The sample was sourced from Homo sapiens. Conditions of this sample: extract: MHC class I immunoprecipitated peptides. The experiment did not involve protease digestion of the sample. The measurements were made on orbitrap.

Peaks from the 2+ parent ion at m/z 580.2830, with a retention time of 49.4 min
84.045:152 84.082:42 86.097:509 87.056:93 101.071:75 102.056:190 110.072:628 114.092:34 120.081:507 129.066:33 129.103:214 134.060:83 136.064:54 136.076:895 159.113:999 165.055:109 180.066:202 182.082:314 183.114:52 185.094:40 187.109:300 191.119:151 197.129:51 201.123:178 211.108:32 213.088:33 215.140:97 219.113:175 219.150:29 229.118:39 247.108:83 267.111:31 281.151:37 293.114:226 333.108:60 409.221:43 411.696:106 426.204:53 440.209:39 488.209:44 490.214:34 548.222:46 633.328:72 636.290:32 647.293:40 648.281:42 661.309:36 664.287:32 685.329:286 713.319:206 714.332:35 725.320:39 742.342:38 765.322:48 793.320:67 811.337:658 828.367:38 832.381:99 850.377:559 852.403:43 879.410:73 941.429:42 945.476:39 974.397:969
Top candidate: FAISHEGHVY
Confidence in the match: 95%
Modified residues: none; Chemical formula: C54H74N14O15; Precursor mass error: +4.9 ppm; Cleavages seen: 6 of 9; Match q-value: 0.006; Order not fixed by the main ion series: F1-A2, S4-E6
Fragment ions: 84.045: immonium E-H2O, 86.097: immonium L/I, 102.056: immonium E, 110.072: immonium H, 120.081: immonium F, 136.076: immonium Y, 182.082: y1, 191.119: a2, 219.113: b2, 281.151: y2, 409.221: int AISH, 440.209: b8 2+, 685.329: b6, 742.342: b7, 828.367: y7, 879.410: b8